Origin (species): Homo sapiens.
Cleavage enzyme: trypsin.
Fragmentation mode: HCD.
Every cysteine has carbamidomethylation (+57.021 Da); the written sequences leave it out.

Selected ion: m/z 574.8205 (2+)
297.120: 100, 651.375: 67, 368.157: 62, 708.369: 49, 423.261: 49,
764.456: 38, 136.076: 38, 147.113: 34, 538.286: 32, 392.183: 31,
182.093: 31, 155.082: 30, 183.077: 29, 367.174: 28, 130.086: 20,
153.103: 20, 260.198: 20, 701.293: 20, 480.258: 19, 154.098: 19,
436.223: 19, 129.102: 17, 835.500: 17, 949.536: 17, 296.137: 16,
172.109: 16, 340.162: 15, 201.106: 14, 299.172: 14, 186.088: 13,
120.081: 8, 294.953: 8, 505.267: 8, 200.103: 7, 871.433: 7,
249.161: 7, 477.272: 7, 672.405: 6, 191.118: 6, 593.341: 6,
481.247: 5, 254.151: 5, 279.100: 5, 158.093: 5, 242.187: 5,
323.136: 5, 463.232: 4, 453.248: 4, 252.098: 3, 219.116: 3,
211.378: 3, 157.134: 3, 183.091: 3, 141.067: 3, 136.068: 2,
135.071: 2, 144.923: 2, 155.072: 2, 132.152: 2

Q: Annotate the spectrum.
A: 297.120 [b3-NH3], 651.375 [y5], 368.157 [b4-NH3], 708.369 [b7-H2O], 423.261 [y3], 764.456 [y6], 136.076 [Imm-Y], 147.113 [y1], 538.286 [y4], 392.183 [internal-IDY], 182.093 [b2-H2O], 183.077 [b2-NH3], 367.174 [b4-H2O], 130.086 [y1-NH3], 260.198 [y2], 480.258 [b5-H2O], 129.102 [y1-H2O], 835.500 [y7], 949.536 [y8], 296.137 [b3-H2O], 172.109 [a2], 299.172 [internal-NAI], 186.088 [internal-AN], 505.267 [internal-IIDY], 200.103 [b2], 871.433 [b8-H2O], 593.341 [b6-H2O], 481.247 [b5-NH3], 279.100 [internal-DY], 158.093 [internal-AN-CO], 242.187 [y2-H2O]

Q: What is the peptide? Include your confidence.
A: QANAIIDYLK
Confidence in the match: 99%

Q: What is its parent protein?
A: Ciliary-associated calcium-binding coiled-coil protein 1 (CABCOCO1, Q8IVU9), residues 61 to 70.

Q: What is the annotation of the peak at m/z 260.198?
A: At m/z 260.198 the ion is y2, which denotes the last 2 residues (LK), charge 1+.